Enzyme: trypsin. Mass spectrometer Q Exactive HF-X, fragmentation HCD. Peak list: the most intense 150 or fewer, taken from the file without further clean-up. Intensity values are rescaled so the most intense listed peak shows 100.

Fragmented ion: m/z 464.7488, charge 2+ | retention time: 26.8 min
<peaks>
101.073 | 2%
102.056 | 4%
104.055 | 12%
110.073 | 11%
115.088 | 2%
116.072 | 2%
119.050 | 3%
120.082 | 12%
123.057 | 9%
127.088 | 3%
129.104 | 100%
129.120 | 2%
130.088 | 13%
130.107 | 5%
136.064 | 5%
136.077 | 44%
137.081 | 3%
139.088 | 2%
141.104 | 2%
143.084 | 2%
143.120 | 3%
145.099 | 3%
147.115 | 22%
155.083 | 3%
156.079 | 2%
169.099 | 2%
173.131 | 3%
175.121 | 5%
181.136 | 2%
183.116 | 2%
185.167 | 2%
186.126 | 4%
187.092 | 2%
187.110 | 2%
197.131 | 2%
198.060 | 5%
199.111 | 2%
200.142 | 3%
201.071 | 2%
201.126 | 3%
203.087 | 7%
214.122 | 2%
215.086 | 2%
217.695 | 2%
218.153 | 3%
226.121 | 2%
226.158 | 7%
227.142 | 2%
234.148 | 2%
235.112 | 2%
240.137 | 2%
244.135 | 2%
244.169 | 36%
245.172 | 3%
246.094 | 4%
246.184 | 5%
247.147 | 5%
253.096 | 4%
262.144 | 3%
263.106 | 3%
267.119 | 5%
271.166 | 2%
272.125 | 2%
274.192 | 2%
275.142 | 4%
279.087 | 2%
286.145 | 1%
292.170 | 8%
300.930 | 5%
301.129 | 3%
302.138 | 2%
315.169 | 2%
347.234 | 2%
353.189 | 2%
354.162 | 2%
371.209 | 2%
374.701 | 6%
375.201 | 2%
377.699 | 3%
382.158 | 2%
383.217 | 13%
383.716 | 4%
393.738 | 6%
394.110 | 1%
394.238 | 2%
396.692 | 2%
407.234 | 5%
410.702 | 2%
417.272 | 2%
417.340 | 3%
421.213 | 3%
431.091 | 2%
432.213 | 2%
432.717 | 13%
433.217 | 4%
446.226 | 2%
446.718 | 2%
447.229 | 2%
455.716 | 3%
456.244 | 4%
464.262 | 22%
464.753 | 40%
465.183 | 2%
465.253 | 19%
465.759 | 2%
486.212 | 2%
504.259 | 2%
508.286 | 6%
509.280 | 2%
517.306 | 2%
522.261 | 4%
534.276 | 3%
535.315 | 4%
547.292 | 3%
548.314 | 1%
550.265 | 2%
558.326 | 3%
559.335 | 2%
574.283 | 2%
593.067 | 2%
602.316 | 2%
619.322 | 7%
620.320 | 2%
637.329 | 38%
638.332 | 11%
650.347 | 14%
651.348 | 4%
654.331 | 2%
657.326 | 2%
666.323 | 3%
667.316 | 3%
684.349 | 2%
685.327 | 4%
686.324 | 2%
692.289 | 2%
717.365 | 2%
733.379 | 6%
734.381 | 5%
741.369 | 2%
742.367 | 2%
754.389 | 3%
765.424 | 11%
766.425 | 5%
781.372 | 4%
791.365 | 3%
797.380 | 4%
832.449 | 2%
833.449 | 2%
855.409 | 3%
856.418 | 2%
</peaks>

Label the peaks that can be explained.
147.115 (y1 +K), 244.169 (y2 +P), 407.234 (y3 +Y), 508.286 (y4 +T), 637.329 (y5 +E), 765.424 (y6 +K), 383.217 (y6 2+), 292.170 (b2 +YK), 421.213 (b3 +E), 522.261 (b4 +T), 685.327 (b5 +Y), 129.104 (y1-H2O), 130.088 (y1-NH3), 226.158 (y2-H2O), 227.142 (y2-NH3), 619.322 (y5-H2O), 374.701 (y6-NH3 2+), 275.142 (b2-NH3), 667.316 (b5-H2O), 102.056 (immonium E), 136.077 (immonium Y), 130.107 (y1-H2O isotope), 137.081 (immonium Y isotope), 245.172 (y2 isotope), 375.201 (y6-NH3 2+ isotope), 383.716 (y6 2+ isotope), 620.320 (y5-H2O isotope), 638.332 (y5 isotope), 766.425 (y6 isotope)

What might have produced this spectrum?
  YKETYPK, probability 99%
Probably mixed in: MM(+15.99)DSTTVK [z=2] - 246.184 (y2), 279.087 (b2), 347.234 (y3), 535.315 (y5), 650.347 (y6), 797.380 (y7)